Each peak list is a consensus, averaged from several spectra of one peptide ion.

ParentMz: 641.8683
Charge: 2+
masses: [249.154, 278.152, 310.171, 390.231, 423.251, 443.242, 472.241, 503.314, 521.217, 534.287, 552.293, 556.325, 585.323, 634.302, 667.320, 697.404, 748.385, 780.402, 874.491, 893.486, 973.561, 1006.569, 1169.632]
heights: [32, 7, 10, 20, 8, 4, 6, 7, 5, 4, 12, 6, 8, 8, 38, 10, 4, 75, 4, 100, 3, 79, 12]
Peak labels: [(310.171, "y2 +YK"), (423.251, "y3 +I"), (552.293, "y4 +E"), (667.320, "y5 +D"), (780.402, "y6 +I"), (893.486, "y7 +L"), (1006.569, "y8 +I"), (1169.632, "y9 +Y"), (585.323, "y9^2"), (390.231, "b3 +LYI"), (503.314, "b4 +L"), (973.561, "b8"), (534.287, "y4-H2O"), (249.154, "a2"), (521.217, "int(DEIY)")]
ID: LYILIDEIYK
ID confidence: 99%
Molecular formula: C63H99N11O17
Theoretical neutral mass: 1281.7220 Da
Backbone bonds with an ion: 8 of 9
Order not fixed by the main ion series: Y9-K10

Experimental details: The biological material was derived from Zea mays. Precursors were fragmented using CID.